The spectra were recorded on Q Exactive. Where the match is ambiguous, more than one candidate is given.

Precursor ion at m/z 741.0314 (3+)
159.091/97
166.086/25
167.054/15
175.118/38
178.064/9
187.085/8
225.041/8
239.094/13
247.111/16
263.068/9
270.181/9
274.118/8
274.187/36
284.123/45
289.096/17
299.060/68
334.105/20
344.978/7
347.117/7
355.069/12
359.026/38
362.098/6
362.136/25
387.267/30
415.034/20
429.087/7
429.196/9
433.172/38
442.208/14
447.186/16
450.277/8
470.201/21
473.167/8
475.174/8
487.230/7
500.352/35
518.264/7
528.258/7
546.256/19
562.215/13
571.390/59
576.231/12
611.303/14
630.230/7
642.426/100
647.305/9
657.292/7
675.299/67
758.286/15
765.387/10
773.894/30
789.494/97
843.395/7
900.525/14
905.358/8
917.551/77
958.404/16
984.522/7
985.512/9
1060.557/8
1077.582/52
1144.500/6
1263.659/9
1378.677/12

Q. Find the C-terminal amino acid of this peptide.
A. Arginine, i.e. R.

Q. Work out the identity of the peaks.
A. immonium W at 159.091 | y1 at 175.118 | b2 at 247.111 | internal-M[Oxidation]D at 263.068 | y2 at 274.187 | internal-PAD at 284.123 | internal-C[Carbamidomethyl]Q at 289.096 | internal-M[Oxidation]DA at 334.105 | internal-WC[Carbamidomethyl] at 347.117 | b3 at 362.136 | y3 at 387.267 | internal-DALE at 429.196 | b4 at 433.172 | internal-M[Oxidation]DAL at 447.186 | internal-PADW at 470.201 | internal-WC[Carbamidomethyl]Q at 475.174 | y4 at 500.352 | a5 at 518.264 | b5 at 546.256 | y5 at 571.390 | b6-CH4SO at 611.303 | internal-PADWC[Carbamidomethyl] at 630.230 | y6 at 642.426 | a6 at 647.305 | b6-H2O at 657.292 | b6 at 675.299 | internal-PADWC[Carbamidomethyl]Q at 758.286 | y13^2 at 773.894 | y7 at 789.494 | b8 at 843.395 | y8-NH3 at 900.525 | y8 at 917.551 | y9-NH3 at 1060.557 | y9 at 1077.582 | b10 at 1144.500 | y10 at 1263.659 | y11 at 1378.677

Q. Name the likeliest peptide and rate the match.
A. VM[Oxidation]DALEPADWC[Carbamidomethyl]QFAALIVR (very strong, 99%)

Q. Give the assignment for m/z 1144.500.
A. Assignment for m/z 1144.500: b10, i.e. the first 10 residues (VMDALEPADW), charge 1+.